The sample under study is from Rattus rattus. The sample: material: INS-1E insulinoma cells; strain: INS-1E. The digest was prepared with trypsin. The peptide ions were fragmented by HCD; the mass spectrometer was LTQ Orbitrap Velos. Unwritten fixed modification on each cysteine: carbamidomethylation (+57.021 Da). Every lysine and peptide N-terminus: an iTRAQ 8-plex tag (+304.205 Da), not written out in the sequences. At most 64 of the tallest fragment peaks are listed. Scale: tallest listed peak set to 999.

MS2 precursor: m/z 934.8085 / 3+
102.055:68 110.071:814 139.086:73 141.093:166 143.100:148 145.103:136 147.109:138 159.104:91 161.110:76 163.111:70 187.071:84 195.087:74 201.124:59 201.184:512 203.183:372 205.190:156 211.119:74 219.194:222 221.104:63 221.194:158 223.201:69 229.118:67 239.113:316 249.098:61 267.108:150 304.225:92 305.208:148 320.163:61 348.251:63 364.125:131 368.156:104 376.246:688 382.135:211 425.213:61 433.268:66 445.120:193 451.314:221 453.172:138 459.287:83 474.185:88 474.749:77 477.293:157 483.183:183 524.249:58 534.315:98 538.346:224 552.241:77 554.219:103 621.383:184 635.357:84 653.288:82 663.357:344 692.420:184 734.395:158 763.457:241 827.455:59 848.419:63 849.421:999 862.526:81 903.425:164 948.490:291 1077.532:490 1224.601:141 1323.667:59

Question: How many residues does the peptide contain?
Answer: 21 amino acid residues.

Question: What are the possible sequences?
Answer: ATGEADVEFVTHEDAVAAM[Oxidation]SK
P(correct): 99%

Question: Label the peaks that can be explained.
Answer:
imm(E) 102.06
imm(H) 110.07
internal-GE 187.07
internal-VT 201.12
internal-TH-CO 211.12
internal-TH-H2O 221.10
internal-VE 229.12
internal-TH 239.11
internal-HE-H2O 249.10
internal-HE 267.11
tag ion 305.21
a1 348.25
internal-HED-H2O 364.13
internal-THE 368.16
b1 376.25
internal-HED 382.14
y1 451.31
internal-HEDA 453.17
b2-H2O 459.29
b2 477.29
internal-THED 483.18
b3 534.32
y2 538.35
y3-CH4SO 621.38
a4 635.36
b4 663.36
y4-CH4SO 692.42
b5 734.40
y5-CH4SO 763.46
y5 827.46
b6 849.42
y6-CH4SO 862.53
b14++ 903.43
b7 948.49
b8 1077.53
b9 1224.60
b10 1323.67

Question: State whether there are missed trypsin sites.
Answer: There are none.